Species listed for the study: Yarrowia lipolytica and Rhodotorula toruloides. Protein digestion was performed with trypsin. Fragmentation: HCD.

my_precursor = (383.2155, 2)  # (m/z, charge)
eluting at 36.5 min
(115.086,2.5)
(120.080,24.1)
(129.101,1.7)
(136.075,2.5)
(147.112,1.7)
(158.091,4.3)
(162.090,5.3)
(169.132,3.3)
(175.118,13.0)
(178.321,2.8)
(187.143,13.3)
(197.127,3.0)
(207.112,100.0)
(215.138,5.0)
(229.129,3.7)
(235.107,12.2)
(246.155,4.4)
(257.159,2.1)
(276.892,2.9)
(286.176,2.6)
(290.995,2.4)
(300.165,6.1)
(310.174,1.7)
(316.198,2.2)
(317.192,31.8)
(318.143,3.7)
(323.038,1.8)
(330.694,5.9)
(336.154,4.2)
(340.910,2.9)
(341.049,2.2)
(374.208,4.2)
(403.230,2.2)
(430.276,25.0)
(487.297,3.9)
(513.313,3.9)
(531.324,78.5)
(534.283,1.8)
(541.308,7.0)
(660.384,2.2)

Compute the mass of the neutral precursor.
The value is 764.416 Da, the product of (m/z − 1.00728) and 2.

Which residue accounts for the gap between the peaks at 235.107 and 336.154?
With a residue mass of 101.048, threonine (T) matches the gap of 101.047.

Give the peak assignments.
* 120.08 = F immonium
* 158.09 = y1-NH3
* 175.12 = y1
* 187.14 = int(TI-CO)
* 197.13 = int(TI-H2O)
* 207.11 = a2
* 215.14 = int(TI)
* 229.13 = y2-NH3
* 235.11 = b2
* 246.16 = y2
* 257.16 = y5-H2O++
* 286.18 = int(TIA)
* 300.17 = y3-NH3
* 317.19 = y3
* 318.14 = b3-H2O
* 330.69 = y6-H2O++
* 336.15 = b3
* 374.21 = prec-H2O++
* 430.28 = y4
* 513.31 = y5-H2O
* 531.32 = y5
* 660.38 = y6-H2O

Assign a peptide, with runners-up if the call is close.
SFTIAAR (confidence 98%)

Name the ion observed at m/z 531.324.
m/z 531.324 represents y5, namely the last 5 residues (TIAAR), charge 1+.

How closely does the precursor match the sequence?
The theoretical m/z is 383.2163, which gives an error of -2.1 ppm.

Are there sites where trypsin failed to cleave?
Zero.

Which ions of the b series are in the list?
b2 and b3.